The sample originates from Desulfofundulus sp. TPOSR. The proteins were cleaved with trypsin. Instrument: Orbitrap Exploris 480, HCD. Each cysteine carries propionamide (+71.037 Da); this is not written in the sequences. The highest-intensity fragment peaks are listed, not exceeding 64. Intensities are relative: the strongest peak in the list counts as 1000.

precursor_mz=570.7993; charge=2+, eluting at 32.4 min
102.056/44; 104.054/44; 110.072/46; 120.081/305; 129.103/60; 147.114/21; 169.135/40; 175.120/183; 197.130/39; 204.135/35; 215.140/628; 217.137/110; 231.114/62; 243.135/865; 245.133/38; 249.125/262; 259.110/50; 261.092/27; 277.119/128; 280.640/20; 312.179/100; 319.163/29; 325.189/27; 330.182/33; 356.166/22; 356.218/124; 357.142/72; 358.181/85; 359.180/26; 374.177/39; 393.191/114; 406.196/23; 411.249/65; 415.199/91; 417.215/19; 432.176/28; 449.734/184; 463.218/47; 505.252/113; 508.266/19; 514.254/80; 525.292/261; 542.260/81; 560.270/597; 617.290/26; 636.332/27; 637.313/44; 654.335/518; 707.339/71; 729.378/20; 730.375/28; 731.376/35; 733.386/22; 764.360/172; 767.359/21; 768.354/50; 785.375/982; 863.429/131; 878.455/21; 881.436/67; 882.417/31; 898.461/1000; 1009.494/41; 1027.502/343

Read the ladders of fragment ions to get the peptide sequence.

The precursor's neutral mass is 1139.584 Da, given m/z 570.7993 and charge 2+.

The y-ion series, read from the C-terminus, with a start of 19.018 (water plus a proton):
y1 175.120: +156.102 = R
y2 312.179: +137.059 = H
y3 411.249: +99.070 = V
y4 525.292: +114.043 = N
y5 654.335: +129.043 = E
y6 785.375: +131.040 = M
y7 898.461: +113.086 = L/I
y8 1027.502: +129.041 = E
Gap between the last y ion and the whole peptide (MH+): 113.09 = L/I

b ladder, starting at 1.007 for a proton, read from the N-terminus:
b2 243.135: +242.128 = a gap that could be E + L/I, or K + N
b3 356.218: +113.083 = L/I

The matched peptide is IEIMENVHR, calculated mass 1139.576 Da. The mass differences alone cannot distinguish L from I.

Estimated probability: 99%
Fragment assignments: y1+ +R at 175.12, y2+ +H at 312.18, y3+ +V at 411.25, y4+ +N at 525.29, y5+ +E at 654.34, y6+ +M at 785.38, y6++ at 393.19, y7+ +I at 898.46, y7++ at 449.73, y8+ +E at 1027.50, y8++ at 514.25, b2+ +IE at 243.14, b3+ +I at 356.22, y4-NH3+ at 508.27, y5-NH3+ at 637.31, y6-H2O+ at 767.36, y6-NH3+ at 768.35, y7-NH3+ at 881.44, y8-H2O+ at 1009.49, y8-H2O++ at 505.25, a2+ at 215.14, int IM-CO at 217.14, int IM at 245.13, int ME at 261.09, int EIM-H2O at 356.17, int EIM at 374.18, imm. E at 102.06, imm. M at 104.05, imm. H at 110.07